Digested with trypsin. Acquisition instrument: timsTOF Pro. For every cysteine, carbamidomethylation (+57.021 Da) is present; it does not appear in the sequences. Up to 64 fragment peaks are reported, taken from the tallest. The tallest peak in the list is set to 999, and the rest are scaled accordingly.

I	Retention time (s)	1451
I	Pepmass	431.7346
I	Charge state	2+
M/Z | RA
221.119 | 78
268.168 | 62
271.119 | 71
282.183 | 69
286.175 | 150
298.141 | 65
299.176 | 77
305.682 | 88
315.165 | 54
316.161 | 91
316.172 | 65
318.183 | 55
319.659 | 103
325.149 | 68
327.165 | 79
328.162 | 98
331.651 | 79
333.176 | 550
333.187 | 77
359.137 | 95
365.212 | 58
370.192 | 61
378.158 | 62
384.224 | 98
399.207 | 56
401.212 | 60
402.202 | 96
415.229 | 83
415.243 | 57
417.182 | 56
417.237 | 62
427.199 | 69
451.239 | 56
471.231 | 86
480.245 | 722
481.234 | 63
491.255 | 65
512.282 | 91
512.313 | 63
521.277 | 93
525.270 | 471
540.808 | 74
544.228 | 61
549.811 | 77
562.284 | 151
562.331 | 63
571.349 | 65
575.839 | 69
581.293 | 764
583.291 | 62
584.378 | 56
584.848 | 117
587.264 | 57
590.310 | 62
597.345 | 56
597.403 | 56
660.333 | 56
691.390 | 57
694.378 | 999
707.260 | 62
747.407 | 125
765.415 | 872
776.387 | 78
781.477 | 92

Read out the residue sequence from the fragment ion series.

The uncharged mass of the precursor at m/z 431.7346 (2+) is 861.455 Da.

y series read C-terminus first; origin at water plus a proton (19.018):
y ion 333.176: +314.158 = maybe K + W; order not shown
y ion 480.245: +147.069 = F
y ion 581.293: +101.048 = T
y ion 694.378: +113.085 = L/I
y ion 765.415: +71.037 = A
Remaining mass between the last y ion and MH+: 97.05 = P

That gives PALTF[gap 314.158]; these steps do not settle the rest. L stands for leucine or isoleucine, which have the same mass.

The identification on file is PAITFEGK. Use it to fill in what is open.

Gap 314.158 -> EGK (314.159)
Total: 861.460 Da calculated, 861.455 Da from the precursor.

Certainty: 0.99
Labelled peaks:
- AIT-H2O internal, 268.168
- b3, 282.183
- AIT internal, 286.175
- y3-H2O, 315.165
- y3, 333.176
- y4, 480.245
- b5-H2O, 512.282
- y5, 581.293
- y6, 694.378
- y7-H2O, 747.407
- y7, 765.415